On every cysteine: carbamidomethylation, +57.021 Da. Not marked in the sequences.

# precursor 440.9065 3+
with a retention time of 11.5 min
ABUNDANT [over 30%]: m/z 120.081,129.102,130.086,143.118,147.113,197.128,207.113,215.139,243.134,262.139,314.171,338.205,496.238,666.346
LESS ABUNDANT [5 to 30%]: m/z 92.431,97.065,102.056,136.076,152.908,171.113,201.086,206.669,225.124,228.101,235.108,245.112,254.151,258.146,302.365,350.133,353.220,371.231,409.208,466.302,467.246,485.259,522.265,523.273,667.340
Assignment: EILEAVGISFDK (firm)
Modifications: none
Explained intensity: 83%
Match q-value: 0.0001
Protein: Small ribosomal subunit protein uS13 (rpsM, P56020)
Location: 32-43
Organism: Helicobacter pylori
Observed mass: 1319.698 Da
Residues the ladder does not order: E1-I2, L3-E4, A5-V6, G7-I8
Fragment assignments: y(4) = 496.24, AV-CO internal = 143.12, y(6) = 666.35, y(2) = 262.14, b(2) = 243.13, a(2) = 215.14, immonium F = 120.08, y(1) = 147.11, y(1)-NH3 = 130.09, y(1)-H2O = 129.10, SF-CO internal = 207.11, LEA internal = 314.17, b(3)-H2O = 338.21, SFD internal = 350.13, a(1) = 102.06, AV internal = 171.11, GIS internal = 258.15, y(3) = 409.21, SF internal = 235.11, b(4) = 485.26, EA internal = 201.09, b(4)-H2O = 467.25, b(2)-H2O = 225.12, y(2)-NH3 = 245.11

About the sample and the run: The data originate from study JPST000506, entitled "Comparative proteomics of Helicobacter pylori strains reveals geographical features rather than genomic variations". Experimental condition: organism: Helicobacter pylori. enzyme=trypsin.